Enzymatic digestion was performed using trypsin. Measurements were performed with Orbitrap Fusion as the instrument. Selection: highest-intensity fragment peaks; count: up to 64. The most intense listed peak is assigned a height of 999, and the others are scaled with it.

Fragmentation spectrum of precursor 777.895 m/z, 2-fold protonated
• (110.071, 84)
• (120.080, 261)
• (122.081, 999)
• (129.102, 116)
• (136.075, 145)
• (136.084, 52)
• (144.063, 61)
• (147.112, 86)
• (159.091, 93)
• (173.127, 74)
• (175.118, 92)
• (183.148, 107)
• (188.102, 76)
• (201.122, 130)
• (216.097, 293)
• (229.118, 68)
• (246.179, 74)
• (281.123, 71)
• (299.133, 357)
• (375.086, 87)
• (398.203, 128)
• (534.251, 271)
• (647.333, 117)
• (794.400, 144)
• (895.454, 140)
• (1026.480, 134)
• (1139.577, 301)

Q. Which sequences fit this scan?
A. NTTVLMTFISDQGK
Probability correct: 99%
Could also be: none

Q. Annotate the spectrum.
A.
147.11	y1
534.25	y5
647.33	y6
794.40	y7
895.45	y8
1026.48	y9
1139.58	y10
216.10	b2
129.10	y1-H2O
299.13	b3-H2O
398.20	b4-H2O
188.10	a2
173.13	int(TV-CO)
201.12	int(TV)
120.08	imm. F

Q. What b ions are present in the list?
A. b2.

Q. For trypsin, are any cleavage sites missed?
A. Count: 0.

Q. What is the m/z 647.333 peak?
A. Ion: y6. m/z: 647.333. Corresponds to the last 6 residues (ISDQGK), charge 1+.